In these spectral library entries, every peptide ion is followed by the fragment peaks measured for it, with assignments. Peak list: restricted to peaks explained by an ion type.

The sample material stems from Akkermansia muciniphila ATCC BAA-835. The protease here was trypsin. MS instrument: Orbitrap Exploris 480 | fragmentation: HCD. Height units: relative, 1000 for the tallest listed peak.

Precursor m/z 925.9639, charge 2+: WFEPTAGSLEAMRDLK
> 120.081,70 (immonium F)
> 129.102,170 (y1-H2O)
> 147.113,82 (y1)
> 159.092,158 (immonium W)
> 260.197,195 (y2)
> 306.160,493 (a2)
> 334.155,378 (b2)
> 463.198,249 (b3)
> 685.857,78 (y13-H2O++)
> 694.864,1000 (y13++)
> 733.405,137 (y6)
> 750.380,330 (y14-H2O++)
> 759.386,281 (y14++)
> 832.921,103 (y15++)
> 862.447,159 (y7)
> 917.451,279 (precursor-NH3++)
> 975.534,105 (y8)
> 1062.556,144 (y9)
> 1102.551,69 (y10-NH3)
> 1119.583,433 (y10)
> 1190.618,204 (y11)
> 1291.669,146 (y12)
> 1371.690,68 (y13-NH3)
> 1388.722,988 (y13)
> 1517.762,199 (y14)
> 1591.714,67 (b14)
Reliability: very high, 99%

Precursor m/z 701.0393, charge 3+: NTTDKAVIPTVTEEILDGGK
> 102.055,212 (immonium E)
> 129.102,697 (y1-H2O)
> 216.098,235 (b2)
> 261.155,313 (y3)
> 376.183,346 (y4)
> 489.266,345 (y5)
> 602.354,265 (y6)
> 629.830,368 (y12++)
> 631.304,339 (b6)
> 730.372,879 (b7)
> 731.386,710 (y7)
> 843.457,979 (b8)
> 860.434,425 (y8)
> 961.484,1000 (y9)
> 1023.548,222 (b10-H2O)
> 1060.546,661 (y10)
> 1161.591,248 (y11)
> 1258.653,332 (y12)
Reliability: very high, 99%

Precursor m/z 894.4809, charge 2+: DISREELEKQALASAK
> 129.102,222 (y1-H2O)
> 147.113,146 (y1)
> 201.124,70 (a2)
> 218.150,104 (y2)
> 305.182,422 (y3)
> 376.219,432 (y4)
> 472.251,78 (b4)
> 489.302,220 (y5)
> 560.342,184 (y6)
> 650.332,134 (b11++)
> 688.405,113 (y7)
> 706.877,84 (b12++)
> 728.395,146 (y13-NH3++)
> 730.336,218 (b6)
> 742.392,117 (b13++)
> 771.910,79 (y14-NH3++)
> 777.393,101 (b14-NH3++)
> 785.904,117 (b14++)
> 786.411,128 (b14++ iso1)
> 812.424,91 (b15-H2O++)
> 812.918,116 (b15-NH3++)
> 816.495,125 (y8)
> 821.426,175 (b15++)
> 821.922,200 (b15++ iso1)
> 836.964,404 (y15++)
> 837.468,471 (y15++ iso1)
> 843.423,224 (b7)
> 885.475,516 (precursor-H2O++)
> 885.970,1000 (precursor-NH3++)
> 972.469,687 (b8)
> 1100.558,196 (b9)
> 1228.620,144 (b10)
> 1299.656,162 (b11)
> 1412.742,209 (b12)
> 1483.775,175 (b13)
Reliability: very high, 99%